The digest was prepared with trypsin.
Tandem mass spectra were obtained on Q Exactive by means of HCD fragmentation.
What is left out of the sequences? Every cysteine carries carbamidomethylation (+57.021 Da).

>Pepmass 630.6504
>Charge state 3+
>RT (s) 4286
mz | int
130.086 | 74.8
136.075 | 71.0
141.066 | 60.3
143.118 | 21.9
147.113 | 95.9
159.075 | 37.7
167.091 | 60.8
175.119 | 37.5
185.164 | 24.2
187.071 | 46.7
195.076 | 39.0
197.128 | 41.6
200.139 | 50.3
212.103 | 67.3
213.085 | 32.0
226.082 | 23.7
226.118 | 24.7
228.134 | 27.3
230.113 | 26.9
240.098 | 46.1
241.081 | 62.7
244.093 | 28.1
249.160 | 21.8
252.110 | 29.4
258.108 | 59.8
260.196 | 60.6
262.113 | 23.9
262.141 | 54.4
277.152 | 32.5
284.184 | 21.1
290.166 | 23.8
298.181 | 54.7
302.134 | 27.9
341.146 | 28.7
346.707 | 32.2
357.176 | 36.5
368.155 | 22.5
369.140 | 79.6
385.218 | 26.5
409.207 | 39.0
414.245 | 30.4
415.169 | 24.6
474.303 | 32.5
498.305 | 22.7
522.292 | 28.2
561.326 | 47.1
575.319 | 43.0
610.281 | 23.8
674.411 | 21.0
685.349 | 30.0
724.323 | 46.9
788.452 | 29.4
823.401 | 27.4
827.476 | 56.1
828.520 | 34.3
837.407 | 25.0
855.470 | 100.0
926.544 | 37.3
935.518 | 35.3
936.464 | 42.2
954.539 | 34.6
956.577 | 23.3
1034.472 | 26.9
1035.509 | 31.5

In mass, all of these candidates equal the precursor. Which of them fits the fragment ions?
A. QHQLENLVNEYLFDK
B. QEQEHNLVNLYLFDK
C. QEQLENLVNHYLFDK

Option C: QEQLENLVNHYLFDK. Matched b and y ions per candidate: 5 for A, 6 for B and 8 for C.

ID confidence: confident
Peak labels: 147.113 -> y1, 369.140 -> b3-NH3, 130.086 -> y1-NH3, 136.075 -> Imm-Y, 241.081 -> b2-NH3, 258.108 -> b2, 262.141 -> y2, 724.323 -> b6-H2O, 240.098 -> b2-H2O, 936.464 -> y7, 409.207 -> y3, 357.176 -> int(LEN), 1035.509 -> y8, 685.349 -> y5, 522.292 -> y4, 230.113 -> a2, 837.407 -> b7-H2O, 415.169 -> int(NHY), 610.281 -> b5-H2O, 368.155 -> b3-H2O